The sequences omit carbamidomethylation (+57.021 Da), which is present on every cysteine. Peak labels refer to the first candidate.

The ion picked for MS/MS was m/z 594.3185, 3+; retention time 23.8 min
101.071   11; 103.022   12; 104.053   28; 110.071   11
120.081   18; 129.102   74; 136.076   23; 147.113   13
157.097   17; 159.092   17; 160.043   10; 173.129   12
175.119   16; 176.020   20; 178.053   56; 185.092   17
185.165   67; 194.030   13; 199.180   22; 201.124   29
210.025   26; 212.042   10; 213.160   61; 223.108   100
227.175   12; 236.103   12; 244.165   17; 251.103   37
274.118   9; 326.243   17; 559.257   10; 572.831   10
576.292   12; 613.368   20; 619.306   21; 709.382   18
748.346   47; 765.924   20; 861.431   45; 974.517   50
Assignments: 101.071 -> Imm-Q, 120.081 -> Imm-F, 129.102 -> y1-H2O, 136.076 -> Imm-Y, 147.113 -> y1, 157.097 -> y3-H2O 2+, 159.092 -> Imm-W, 223.108 -> a2, 244.165 -> y2, 251.103 -> b2, 572.831 -> y10 2+, 613.368 -> y6, 709.382 -> y12 2+, 765.924 -> y13 2+
Best match: SYLSWFQQKPGKSPK (90%)
PTMs: none | Calculated monoisotopic mass: 1779.9308 Da | Precursor mass error: +1.6 ppm | Matched intensity: 38% | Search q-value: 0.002

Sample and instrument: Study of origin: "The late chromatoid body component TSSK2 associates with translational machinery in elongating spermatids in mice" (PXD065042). Sample from Mus musculus. Sample conditions: strain: C57BL/6; material: testis lysate; treatment: anti-TSSK2 immunoprecipitation; extract: co-immunoprecipitation on Protein G beads. Proteolysis was carried out with trypsin. Mass spectrometer Q Exactive HF, fragmentation HCD.